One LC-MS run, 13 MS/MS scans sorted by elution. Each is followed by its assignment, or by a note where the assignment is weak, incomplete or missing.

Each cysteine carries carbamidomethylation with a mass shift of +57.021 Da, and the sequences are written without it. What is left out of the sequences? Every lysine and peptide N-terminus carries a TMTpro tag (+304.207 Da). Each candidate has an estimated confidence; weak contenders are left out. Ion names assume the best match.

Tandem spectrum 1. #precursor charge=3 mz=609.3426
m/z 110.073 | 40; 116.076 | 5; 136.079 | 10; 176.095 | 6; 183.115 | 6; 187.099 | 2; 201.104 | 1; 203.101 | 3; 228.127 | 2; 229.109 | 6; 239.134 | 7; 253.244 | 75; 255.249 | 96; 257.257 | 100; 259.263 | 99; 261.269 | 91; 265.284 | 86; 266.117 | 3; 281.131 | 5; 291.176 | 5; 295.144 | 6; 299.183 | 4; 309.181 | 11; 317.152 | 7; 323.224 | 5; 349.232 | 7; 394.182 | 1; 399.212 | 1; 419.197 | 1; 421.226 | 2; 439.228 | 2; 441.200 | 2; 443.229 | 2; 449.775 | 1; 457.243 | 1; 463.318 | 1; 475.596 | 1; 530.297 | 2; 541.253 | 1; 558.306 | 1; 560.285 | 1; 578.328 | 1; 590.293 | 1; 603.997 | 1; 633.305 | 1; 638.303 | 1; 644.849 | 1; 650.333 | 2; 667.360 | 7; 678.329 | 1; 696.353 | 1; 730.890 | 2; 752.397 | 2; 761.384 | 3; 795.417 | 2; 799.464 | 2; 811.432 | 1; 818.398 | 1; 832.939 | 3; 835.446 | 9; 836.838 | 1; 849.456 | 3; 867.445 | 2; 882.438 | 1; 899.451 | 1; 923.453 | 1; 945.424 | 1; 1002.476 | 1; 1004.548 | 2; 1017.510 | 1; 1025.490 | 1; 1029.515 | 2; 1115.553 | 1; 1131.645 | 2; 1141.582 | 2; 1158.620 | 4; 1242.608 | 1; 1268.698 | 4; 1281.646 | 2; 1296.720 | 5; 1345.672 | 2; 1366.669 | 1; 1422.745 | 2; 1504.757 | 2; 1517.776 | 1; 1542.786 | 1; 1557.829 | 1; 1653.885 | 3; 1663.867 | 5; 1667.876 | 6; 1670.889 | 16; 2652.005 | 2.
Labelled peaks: none made
Peptide: no peptide assigned

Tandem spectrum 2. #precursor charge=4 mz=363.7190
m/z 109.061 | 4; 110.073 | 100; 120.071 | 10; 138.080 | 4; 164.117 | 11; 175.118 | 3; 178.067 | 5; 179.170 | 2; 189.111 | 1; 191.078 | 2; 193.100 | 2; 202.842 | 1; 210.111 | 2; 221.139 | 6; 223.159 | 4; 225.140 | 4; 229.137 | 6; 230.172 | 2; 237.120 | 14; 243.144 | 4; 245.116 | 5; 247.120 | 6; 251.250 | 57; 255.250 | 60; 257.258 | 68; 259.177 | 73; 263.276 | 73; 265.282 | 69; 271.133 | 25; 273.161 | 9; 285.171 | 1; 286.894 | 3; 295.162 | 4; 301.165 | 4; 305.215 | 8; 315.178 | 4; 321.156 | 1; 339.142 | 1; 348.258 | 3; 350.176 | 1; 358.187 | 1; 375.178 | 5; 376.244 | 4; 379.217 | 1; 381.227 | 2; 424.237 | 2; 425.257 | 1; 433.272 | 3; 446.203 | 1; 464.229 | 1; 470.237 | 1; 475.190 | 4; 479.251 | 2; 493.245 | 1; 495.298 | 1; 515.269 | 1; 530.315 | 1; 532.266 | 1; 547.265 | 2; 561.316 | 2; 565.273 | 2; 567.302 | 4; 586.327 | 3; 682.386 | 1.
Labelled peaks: none made
Peptide: no confident match

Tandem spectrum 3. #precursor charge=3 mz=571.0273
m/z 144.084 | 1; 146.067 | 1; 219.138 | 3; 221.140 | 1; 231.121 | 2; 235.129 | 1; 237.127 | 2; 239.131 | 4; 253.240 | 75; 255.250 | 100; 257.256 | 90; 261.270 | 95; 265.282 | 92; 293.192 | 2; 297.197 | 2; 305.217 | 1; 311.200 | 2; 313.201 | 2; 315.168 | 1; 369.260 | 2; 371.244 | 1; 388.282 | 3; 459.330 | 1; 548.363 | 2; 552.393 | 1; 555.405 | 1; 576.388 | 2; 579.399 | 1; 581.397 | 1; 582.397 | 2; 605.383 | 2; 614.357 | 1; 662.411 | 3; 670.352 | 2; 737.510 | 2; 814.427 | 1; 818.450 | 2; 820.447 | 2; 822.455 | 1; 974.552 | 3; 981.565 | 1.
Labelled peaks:
ion	m/z
b1++	369.26
y2	548.36
y3	605.38
y4	662.41
b1	737.51
y8	974.55
Peptide: KPGSAGGPK
P(correct): 0.55
Runners-up: other (0.45)

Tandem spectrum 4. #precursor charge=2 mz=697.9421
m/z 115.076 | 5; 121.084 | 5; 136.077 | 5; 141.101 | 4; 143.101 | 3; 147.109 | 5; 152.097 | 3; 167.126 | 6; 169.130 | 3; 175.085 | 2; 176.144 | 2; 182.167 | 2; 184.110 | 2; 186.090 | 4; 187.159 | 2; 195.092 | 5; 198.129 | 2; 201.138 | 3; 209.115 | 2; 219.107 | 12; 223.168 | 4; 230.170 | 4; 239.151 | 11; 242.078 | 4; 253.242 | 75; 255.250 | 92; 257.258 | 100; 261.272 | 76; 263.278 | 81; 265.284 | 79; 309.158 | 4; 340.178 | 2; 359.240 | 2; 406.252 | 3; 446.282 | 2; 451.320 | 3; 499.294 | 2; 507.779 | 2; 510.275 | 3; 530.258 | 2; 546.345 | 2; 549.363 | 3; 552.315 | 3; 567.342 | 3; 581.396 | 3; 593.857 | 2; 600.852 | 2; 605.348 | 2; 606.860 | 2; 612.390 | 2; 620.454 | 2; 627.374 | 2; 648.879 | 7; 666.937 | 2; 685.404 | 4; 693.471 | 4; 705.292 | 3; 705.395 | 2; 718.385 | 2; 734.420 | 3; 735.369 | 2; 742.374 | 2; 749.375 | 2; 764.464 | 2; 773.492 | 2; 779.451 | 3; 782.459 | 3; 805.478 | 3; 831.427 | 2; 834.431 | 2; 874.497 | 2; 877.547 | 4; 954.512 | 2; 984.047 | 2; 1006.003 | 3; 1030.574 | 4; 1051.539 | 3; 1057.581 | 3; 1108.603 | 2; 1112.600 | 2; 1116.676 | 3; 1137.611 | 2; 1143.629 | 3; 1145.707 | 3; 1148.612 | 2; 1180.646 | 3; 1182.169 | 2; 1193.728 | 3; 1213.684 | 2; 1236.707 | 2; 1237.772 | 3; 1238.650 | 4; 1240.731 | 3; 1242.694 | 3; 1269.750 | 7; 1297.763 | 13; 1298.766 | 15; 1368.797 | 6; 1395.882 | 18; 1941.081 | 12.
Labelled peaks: none made
Peptide: not identified

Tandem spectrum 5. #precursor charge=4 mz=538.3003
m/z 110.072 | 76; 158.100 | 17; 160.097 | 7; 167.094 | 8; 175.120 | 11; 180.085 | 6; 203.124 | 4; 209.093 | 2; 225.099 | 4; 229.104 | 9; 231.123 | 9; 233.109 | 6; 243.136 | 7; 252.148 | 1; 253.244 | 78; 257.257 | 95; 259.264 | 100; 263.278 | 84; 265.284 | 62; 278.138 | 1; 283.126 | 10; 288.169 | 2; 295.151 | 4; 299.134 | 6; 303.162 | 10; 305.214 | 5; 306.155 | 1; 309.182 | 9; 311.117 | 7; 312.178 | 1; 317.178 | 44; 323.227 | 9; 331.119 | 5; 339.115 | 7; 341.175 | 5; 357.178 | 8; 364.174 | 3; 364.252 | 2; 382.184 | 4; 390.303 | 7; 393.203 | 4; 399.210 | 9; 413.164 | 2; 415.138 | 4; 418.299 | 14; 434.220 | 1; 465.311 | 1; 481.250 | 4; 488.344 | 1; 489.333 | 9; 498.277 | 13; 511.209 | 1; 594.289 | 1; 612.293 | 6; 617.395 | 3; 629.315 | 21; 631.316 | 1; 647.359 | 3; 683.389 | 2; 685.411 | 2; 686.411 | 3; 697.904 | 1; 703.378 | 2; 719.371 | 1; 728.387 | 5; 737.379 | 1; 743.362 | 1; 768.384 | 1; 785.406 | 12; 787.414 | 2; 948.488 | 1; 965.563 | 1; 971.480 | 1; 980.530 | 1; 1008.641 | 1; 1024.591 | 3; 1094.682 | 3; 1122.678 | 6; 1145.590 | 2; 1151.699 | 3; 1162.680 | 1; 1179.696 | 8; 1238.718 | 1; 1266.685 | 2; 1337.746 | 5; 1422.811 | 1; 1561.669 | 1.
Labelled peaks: none made
Peptide: no confident match

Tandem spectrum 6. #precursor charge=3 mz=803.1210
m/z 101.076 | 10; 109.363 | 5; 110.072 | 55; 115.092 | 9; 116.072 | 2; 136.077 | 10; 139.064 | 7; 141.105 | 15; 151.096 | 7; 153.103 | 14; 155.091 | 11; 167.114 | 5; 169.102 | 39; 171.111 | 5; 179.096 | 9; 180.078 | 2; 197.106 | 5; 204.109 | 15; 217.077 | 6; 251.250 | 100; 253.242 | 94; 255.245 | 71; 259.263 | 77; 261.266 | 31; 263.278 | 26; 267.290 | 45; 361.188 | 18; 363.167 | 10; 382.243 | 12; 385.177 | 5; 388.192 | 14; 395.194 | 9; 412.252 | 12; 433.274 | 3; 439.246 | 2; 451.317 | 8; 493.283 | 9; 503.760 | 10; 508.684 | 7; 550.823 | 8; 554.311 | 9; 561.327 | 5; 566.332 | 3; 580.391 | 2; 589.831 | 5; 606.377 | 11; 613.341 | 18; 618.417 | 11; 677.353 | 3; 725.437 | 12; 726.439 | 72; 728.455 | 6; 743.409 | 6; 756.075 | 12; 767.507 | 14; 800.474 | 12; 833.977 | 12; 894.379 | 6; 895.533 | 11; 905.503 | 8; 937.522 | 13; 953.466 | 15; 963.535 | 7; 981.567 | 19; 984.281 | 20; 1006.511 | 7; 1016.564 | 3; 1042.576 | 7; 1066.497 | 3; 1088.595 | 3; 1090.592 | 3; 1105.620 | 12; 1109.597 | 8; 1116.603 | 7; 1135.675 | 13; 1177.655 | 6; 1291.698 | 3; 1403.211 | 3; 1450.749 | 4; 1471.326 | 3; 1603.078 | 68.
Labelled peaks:
ion	m/z
immonium H	110.07
b2	433.27
b9-H2O++	550.82
y5	613.34
b5	726.44
b15++	833.98
y8	937.52
b8	981.57
y20++	1016.56
y10-NH3	1088.60
y10	1105.62
Peptide: AGPPVPASHIAPAPVQPPMIR
P(correct): 0.30
Runners-up: other (0.70)

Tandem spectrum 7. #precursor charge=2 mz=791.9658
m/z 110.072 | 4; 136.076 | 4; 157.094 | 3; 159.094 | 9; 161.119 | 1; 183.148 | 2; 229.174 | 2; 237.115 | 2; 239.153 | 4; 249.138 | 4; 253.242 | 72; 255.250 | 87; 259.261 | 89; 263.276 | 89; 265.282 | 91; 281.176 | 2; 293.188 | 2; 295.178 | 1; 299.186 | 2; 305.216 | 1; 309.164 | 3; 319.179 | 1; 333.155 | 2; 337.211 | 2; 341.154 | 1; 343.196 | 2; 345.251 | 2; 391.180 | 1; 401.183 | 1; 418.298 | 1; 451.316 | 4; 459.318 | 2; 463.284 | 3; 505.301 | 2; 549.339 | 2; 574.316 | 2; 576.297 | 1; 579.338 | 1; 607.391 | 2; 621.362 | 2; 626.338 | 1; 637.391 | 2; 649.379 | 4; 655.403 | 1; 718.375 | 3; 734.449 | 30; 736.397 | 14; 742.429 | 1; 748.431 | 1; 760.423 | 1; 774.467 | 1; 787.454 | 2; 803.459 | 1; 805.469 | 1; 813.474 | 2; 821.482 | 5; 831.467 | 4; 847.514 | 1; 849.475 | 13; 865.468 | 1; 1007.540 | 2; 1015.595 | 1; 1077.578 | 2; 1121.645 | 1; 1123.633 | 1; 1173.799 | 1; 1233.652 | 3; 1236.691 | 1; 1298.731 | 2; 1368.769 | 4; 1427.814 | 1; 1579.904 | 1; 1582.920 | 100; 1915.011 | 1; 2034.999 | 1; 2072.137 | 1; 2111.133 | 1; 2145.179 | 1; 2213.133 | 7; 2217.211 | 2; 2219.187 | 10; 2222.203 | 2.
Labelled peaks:
ion	m/z
immonium W	159.09
y1	451.32
b2	463.28
a3	621.36
y2	637.39
b4-H2O	718.38
y3	734.45
b4	736.40
a5	821.48
b5-H2O	831.47
b5	849.48
p	1582.92
Peptide: GTWSIPWK
P(correct): 0.60
Runners-up: other (0.40)

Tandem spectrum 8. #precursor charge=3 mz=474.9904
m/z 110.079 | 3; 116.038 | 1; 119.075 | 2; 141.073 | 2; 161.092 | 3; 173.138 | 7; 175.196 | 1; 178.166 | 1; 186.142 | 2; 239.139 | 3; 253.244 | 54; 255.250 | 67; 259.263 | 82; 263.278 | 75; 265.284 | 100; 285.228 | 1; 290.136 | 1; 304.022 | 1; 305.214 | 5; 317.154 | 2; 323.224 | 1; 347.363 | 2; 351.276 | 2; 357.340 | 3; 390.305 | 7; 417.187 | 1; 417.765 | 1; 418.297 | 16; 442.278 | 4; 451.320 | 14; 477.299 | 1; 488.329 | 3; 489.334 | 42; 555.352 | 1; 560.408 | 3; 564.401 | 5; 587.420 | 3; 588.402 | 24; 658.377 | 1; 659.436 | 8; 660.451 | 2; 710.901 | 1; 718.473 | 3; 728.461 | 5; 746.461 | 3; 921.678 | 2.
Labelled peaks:
ion	m/z
whole tag	305.21
a1	390.31
b1	418.30
y1	451.32
b2	489.33
a3	560.41
y2	564.40
b3	588.40
b4	659.44
y3-NH3	660.45
b5-H2O	728.46
Peptide: LAVASLLK
P(correct): 0.98
Elemental formula: C54[13C]14H121N11[15N]4O16
Calculated mass: 1421.9467 Da
Precursor mass error: +1.9 ppm
Bonds covered: 6 of 7

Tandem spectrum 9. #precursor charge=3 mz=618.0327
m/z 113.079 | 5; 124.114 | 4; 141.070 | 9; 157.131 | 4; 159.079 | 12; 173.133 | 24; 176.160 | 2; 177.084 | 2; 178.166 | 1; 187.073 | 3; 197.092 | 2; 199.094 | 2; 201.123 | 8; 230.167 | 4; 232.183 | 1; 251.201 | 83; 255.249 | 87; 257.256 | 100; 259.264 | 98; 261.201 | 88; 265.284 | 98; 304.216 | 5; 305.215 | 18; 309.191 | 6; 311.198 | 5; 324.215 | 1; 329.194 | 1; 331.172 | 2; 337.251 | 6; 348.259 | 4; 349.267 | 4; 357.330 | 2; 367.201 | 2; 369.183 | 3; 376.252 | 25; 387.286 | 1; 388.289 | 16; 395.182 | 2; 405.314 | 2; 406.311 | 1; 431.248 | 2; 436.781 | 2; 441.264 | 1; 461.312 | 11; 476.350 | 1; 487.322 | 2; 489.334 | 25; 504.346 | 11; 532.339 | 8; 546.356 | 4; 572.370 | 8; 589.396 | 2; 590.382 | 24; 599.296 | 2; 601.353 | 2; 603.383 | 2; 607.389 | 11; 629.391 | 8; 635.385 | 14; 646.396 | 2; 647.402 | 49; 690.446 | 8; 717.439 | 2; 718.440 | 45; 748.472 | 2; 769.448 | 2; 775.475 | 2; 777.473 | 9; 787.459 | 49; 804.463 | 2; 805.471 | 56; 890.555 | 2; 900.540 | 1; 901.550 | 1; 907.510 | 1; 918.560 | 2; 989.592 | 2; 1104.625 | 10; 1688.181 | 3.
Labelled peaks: none made
Peptide: no confident match

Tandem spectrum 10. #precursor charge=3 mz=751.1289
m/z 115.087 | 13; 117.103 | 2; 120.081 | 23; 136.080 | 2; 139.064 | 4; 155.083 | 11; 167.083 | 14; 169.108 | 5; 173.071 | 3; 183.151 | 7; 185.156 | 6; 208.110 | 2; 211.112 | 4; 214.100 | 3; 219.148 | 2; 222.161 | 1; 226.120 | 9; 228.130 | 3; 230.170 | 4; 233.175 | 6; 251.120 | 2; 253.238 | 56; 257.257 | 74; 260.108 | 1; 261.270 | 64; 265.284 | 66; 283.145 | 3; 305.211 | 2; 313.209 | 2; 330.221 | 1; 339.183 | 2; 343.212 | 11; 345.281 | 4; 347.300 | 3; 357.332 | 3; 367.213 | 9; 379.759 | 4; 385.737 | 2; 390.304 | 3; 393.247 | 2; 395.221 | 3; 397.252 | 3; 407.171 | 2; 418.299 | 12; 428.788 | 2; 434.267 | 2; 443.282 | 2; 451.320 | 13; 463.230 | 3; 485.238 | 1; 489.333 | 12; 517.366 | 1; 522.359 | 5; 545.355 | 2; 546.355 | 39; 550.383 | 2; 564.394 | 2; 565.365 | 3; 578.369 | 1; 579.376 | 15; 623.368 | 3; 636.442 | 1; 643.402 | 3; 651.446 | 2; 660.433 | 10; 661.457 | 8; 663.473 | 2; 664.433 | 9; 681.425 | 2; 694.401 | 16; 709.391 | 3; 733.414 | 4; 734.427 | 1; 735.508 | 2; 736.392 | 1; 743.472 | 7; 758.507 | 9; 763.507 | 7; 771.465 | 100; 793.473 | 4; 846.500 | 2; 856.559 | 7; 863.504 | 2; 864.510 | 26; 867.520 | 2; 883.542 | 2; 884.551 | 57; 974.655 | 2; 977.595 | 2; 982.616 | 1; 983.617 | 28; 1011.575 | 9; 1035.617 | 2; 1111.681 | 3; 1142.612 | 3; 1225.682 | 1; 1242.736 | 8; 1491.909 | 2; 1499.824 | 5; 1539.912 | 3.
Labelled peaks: none made
Peptide: none found
Some peaks fit a peptide that may have been co-isolated: LAGPQLVQMFIGDGAK (3+, m/z 751.77): y1 451.32, b2 489.33, y2 522.36, b3 546.36, y3 579.38, y4 694.40, b5 771.47, y6 864.51, b6 884.55, b7 983.62, y7 1011.58, b8 1111.68, y8 1142.61

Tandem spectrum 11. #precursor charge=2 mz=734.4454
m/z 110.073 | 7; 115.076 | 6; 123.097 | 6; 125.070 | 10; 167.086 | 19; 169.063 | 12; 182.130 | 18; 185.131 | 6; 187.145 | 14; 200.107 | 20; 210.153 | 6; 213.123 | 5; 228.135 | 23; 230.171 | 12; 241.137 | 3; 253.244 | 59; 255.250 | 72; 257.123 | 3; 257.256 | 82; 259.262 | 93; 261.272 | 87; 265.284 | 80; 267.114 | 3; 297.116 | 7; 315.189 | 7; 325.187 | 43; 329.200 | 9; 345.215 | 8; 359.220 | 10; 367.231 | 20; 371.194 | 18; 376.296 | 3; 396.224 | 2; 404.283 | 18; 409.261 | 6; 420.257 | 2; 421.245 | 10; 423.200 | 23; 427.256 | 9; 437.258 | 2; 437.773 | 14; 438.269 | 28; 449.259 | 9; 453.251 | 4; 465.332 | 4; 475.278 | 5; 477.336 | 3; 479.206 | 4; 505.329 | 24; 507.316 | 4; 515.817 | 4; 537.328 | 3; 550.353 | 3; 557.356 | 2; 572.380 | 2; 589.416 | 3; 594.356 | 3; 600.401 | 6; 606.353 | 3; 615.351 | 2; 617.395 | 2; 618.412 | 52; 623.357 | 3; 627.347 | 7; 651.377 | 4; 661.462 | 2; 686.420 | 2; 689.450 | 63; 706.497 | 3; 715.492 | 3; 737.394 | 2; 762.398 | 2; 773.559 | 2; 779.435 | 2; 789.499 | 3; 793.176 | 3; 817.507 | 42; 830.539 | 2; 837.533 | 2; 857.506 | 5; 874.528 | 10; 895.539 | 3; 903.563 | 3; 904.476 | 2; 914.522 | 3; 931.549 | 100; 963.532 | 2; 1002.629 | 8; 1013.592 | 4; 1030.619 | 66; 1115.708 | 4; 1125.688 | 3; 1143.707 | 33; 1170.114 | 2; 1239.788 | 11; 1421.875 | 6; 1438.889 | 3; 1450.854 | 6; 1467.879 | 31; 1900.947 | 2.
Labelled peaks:
ion	m/z
b1	404.28
a2	477.34
b2	505.33
b3-H2O	600.40
b3	618.41
y5	623.36
y6	737.39
p	1467.88
Peptide: VTIINFTVTR
P(correct): 0.35
Runners-up: other (0.65)

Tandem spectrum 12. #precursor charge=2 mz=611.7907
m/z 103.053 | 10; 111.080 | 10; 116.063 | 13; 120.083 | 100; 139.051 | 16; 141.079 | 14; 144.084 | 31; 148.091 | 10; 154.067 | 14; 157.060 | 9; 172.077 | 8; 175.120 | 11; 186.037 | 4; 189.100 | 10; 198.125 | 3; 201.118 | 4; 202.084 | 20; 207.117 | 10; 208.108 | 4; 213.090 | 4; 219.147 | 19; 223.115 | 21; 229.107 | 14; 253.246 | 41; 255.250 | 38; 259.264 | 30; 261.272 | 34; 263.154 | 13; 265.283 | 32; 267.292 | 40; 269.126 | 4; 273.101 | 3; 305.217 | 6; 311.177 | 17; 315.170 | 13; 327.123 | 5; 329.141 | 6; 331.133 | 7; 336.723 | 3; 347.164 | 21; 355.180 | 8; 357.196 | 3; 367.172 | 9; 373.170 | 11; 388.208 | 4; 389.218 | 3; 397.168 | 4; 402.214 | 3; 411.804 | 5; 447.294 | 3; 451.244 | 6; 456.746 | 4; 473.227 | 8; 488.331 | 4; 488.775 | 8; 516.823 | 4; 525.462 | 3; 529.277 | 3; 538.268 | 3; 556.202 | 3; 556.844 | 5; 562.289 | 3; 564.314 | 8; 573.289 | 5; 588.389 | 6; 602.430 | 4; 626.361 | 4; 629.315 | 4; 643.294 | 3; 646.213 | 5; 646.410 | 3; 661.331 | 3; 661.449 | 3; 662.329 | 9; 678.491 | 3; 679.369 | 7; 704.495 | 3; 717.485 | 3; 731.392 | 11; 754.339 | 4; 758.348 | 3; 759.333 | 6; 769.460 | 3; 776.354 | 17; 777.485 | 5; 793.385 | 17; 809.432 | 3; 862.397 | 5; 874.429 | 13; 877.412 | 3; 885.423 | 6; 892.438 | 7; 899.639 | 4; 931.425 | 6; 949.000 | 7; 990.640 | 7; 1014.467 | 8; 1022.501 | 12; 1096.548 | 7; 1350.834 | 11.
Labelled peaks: none made
Peptide: unassigned

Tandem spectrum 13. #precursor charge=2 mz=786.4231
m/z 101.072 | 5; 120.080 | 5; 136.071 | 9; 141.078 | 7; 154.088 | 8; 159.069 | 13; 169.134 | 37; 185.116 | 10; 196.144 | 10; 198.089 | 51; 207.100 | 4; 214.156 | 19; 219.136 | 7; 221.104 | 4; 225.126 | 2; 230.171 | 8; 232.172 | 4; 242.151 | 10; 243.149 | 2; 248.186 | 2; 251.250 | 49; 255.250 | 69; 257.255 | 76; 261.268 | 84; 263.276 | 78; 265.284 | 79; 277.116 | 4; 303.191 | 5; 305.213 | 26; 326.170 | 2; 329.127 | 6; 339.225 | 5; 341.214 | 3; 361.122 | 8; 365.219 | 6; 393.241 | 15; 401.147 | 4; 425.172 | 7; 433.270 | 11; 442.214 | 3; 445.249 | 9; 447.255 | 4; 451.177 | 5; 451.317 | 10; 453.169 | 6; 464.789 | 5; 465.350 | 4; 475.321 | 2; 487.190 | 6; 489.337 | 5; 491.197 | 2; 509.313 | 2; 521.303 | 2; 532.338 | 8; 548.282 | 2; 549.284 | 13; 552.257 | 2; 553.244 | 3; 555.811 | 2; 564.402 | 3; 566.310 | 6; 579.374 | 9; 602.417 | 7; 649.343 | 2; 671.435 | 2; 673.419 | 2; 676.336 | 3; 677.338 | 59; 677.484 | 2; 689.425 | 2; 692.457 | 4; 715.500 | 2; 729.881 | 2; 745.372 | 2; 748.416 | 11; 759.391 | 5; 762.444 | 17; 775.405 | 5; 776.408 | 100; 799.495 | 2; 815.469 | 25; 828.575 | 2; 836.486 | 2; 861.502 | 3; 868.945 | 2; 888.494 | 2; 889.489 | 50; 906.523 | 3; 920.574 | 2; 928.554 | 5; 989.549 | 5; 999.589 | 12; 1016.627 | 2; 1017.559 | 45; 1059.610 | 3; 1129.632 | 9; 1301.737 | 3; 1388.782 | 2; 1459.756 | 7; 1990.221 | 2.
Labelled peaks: none made
Peptide: none found

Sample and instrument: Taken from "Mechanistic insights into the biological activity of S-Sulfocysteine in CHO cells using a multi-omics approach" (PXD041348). Sample source (organism): Cricetulus griseus. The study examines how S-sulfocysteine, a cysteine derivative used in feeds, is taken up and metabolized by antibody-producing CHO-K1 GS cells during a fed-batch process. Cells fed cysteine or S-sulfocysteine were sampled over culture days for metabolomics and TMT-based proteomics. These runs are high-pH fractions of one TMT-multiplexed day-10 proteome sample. Recorded for this sample: run type: fraction series; strain: CHO-K1 GS; material: cells; extract: tryptic peptides, high pH reversed-phase fraction; fraction: fraction 4. Digest: trypsin. MS instrument: timsTOF Pro.